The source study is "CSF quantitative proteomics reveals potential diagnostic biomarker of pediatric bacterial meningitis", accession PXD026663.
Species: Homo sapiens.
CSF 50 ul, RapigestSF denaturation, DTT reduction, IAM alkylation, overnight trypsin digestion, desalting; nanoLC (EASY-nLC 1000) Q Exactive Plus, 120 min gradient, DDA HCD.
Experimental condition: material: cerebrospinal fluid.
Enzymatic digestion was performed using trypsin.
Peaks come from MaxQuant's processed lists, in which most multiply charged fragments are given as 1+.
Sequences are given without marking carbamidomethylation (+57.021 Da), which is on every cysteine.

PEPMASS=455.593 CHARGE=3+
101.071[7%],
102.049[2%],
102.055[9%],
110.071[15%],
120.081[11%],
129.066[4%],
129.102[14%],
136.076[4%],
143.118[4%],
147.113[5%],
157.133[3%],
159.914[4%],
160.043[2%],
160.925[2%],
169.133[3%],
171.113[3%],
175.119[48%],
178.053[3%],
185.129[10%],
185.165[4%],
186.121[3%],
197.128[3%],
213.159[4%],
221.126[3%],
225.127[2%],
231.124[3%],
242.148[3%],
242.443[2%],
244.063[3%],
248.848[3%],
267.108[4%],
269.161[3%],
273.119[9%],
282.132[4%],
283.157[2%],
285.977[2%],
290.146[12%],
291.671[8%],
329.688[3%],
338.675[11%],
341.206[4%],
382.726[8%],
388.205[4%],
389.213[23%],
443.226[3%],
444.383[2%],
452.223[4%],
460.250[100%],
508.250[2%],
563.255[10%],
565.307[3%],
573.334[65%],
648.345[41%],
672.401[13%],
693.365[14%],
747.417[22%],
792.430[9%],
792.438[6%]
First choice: GKHELQVLAVDR - near certain
Molecular formula: C59H101N19O18; Observed mass: 1363.757 Da; Order not fixed by the main ion series: G1-K2, H3-E4
Ion assignments: 175.12 (y1) | 290.15 (y2) | 389.21 (y3) | 460.25 (y4) | 573.33 (y5) | 672.40 (y6) | 186.12 (b2) | 452.22 (b4) | 565.31 (b5) | 283.16 (b5^2+) | 693.37 (b6) | 792.44 (b7) | 273.12 (y2-NH3) | 443.23 (y4-NH3) | 338.68 (b6-NH3^2+) | 388.21 (b7-NH3^2+) | 143.12 (int AV-CO) | 157.13 (int LA-CO) | 171.11 (int AV) | 185.13 (int LA) | 185.17 (int VL-CO) | 213.16 (int VL) | 242.15 (int LQ) | 267.11 (int HE) | 508.25 (int HELQ) | 101.07 (imm. Q) | 102.06 (imm. E) | 110.07 (imm. H)